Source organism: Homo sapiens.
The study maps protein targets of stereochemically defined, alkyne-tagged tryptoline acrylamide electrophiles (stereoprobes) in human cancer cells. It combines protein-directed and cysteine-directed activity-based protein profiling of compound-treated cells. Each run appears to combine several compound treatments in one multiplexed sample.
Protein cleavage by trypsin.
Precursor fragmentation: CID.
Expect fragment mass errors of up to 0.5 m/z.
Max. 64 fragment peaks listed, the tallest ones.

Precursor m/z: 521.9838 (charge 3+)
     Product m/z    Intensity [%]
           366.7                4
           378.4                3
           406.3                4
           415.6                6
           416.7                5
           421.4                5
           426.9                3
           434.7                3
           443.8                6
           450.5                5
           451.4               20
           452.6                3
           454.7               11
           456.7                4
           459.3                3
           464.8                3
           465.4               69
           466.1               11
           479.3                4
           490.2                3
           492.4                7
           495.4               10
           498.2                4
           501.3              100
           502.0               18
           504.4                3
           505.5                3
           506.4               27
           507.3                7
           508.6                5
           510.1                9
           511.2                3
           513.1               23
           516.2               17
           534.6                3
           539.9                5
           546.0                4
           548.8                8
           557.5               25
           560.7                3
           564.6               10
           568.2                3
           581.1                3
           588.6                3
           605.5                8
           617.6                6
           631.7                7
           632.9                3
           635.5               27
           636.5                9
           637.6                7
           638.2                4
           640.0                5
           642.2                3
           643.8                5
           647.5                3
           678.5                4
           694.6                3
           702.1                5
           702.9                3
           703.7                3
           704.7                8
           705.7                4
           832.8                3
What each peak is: y1+ (451.4), y2+ (564.6), y3+ (678.5), y6++ (465.4), b3+ (635.5), b8++ (557.5), parent-H2O+++ (516.2), y1+ iso1 (452.6), b3+ iso1 (636.5)
Assignment: DSK[+304.2071]PPGNLK[+304.2071] (prob. 0.95)
PTMs: a TMTpro tag on K3 and a TMTpro tag on K9; Molecular formula: C57[13C]14H120N14[15N]4O20; Source protein: DNA-dependent protein kinase catalytic subunit (PRKDC, P78527); Residues: 3673-3681; Species: Homo sapiens; Residues the ladder does not order: D1-K3, P4-G6